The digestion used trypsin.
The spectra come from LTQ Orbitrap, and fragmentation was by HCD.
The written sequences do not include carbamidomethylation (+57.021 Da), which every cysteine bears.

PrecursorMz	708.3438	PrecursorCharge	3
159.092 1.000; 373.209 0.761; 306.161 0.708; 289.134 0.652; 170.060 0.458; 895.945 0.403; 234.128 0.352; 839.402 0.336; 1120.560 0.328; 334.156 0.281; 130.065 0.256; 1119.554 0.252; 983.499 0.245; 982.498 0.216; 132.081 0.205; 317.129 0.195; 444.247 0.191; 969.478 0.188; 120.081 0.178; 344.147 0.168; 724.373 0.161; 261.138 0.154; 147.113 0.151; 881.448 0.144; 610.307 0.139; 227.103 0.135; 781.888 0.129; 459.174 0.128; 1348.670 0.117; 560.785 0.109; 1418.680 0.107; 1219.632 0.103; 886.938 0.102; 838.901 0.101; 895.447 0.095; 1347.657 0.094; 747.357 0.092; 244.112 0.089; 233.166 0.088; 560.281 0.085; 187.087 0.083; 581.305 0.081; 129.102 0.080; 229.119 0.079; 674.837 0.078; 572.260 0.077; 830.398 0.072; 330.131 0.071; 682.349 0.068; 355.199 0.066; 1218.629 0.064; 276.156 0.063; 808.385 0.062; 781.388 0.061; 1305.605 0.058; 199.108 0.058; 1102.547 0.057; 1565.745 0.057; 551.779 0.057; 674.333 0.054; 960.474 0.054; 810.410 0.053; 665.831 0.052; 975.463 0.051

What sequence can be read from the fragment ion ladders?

For precursor m/z 708.3438 and charge 3+: neutral mass 2122.010 Da.

The y series goes from the C-terminus, and its starting value is water plus a proton (19.018):
y1 147.113: +128.095 = K
y2 276.156: +129.043 = E
y3 373.209: +97.053 = P
y4 444.247: +71.038 = A
y5 581.305: +137.058 = H
y6 682.349: +101.044 = T
y7 810.410: +128.061 = Q
y8 881.448: +71.038 = A
y9 982.498: +101.050 = T
y10 1119.554: +137.056 = H
y11 1218.629: +99.075 = V
y12 1347.657: +129.028 = E
The whole peptide (MH+) lies 775.36 above the last y ion, matching a gap, not read here

Combined: {775.36}EVHTAQTHAPEK. These steps give only the mass of each gap.

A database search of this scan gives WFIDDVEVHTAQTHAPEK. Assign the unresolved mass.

775.36 Da is WFIDDV, whose residues add up to 775.354.
Peptide mass: 2122.012 Da (calculated).

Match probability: 99%
Peak annotations: F immonium 120.081; y(1)-H2O 129.102; y(1) 147.113; W immonium 159.092; int. PE-CO 199.108; int. PE 227.103; int. ID 229.119; y(2) 276.156; a(2) 306.161; int. DDV 330.131; b(2) 334.156; int. IDD 344.147; y(3)-H2O 355.199; y(3) 373.209; y(4) 444.247; int. DDVE 459.174; y(10)^2 560.281; y(10)^2 isotope 560.785; y(5) 581.305; y(12)-NH3^2 665.831; y(12)^2 674.333; y(12)^2 isotope 674.837; y(6) 682.349; y(14)^2 781.388; y(7) 810.410; y(15)-NH3^2 830.398; y(15)^2 838.901; y(8) 881.448; y(16)-NH3^2 886.938; y(16)^2 895.447; y(17)-NH3^2 960.474; y(9) 982.498; y(9) isotope 983.499; y(10)-NH3 1102.547; y(10) 1119.554; y(10) isotope 1120.560; y(11) 1218.629; y(12) 1347.657; y(12) isotope 1348.670